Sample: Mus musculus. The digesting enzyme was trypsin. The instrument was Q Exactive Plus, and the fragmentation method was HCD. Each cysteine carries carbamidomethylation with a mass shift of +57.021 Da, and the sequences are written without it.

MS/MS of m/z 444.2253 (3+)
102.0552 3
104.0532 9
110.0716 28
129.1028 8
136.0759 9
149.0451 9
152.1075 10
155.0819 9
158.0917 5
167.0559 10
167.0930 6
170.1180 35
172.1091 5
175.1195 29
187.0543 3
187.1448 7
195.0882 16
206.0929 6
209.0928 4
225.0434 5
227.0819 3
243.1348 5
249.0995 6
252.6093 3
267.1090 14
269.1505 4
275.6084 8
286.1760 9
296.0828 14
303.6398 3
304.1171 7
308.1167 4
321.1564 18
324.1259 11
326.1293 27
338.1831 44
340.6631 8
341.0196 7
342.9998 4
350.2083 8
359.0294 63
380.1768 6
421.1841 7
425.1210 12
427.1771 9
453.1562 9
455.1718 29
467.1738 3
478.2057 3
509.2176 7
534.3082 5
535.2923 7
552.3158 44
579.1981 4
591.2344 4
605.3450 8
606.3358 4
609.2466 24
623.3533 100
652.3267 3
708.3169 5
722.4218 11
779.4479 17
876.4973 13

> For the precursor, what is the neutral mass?
M = (m/z − 1.00728) × 3 = 1329.654 Da.

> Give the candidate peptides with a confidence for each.
1. MGHEPGVAK[+86.0368]YR (prob. 0.90)

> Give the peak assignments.
102.0552 [E immonium] | 104.0532 [M immonium] | 110.0716 [H immonium] | 136.0759 [Y immonium] | 155.0819 [int. PG] | 158.0917 [y1-NH3] | 167.0930 [int. GH-CO] | 175.1195 [y1] | 195.0882 [int. GH] | 249.0995 [int. HE-H2O] | 267.1090 [int. HE] | 286.1760 [int. AK[+86.0368]] | 308.1167 [b3-H2O] | 321.1564 [y2-NH3] | 326.1293 [b3] | 338.1831 [y2] | 421.1841 [int. GHEP] | 427.1771 [a4] | 455.1718 [b4] | 534.3082 [y3-H2O] | 535.2923 [y3-NH3] | 552.3158 [y3] | 591.2344 [b6-H2O] | 605.3450 [y4-H2O] | 609.2466 [b6] | 623.3533 [y4] | 708.3169 [b7] | 722.4218 [y5] | 779.4479 [y6] | 876.4973 [y7]

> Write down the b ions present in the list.
b3, b4, b6 and b7.